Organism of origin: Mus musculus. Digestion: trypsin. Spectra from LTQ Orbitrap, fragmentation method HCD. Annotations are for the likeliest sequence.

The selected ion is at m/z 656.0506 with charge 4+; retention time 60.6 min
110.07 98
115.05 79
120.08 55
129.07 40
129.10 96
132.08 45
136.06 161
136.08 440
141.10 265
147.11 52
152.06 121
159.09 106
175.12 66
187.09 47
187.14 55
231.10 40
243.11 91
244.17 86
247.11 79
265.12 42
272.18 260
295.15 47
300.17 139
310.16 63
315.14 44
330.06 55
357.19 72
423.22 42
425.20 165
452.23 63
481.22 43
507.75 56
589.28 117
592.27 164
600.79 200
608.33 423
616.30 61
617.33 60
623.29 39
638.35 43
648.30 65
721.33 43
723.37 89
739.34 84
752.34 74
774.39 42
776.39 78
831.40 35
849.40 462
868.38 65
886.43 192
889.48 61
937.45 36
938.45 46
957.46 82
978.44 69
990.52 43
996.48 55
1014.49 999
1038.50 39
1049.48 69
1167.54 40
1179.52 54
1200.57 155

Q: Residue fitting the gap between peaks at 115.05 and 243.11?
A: Subtraction gives 128.06, which matches the residue mass of glutamine (Q) (128.06).

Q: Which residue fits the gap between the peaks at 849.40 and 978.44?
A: Spacing 129.04 -> glutamate (E), residue mass 129.04.

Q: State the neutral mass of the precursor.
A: From (m/z − 1.00728) × 4 we get 2620.173 Da.

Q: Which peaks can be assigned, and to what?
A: 110.07 (immonium H) | 115.05 (b2) | 120.08 (immonium F) | 136.08 (immonium Y) | 175.12 (y1) | 243.11 (b3) | 295.15 (y4++) | 425.20 (y6++) | 452.23 (y3) | 589.28 (y4) | 739.34 (y17+++) | 752.34 (y5) | 849.40 (y6) | 978.44 (y7) | 1049.48 (y8)

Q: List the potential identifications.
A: GGQYENFRVQYTEAEPYHNYR
Chance of being right: 99%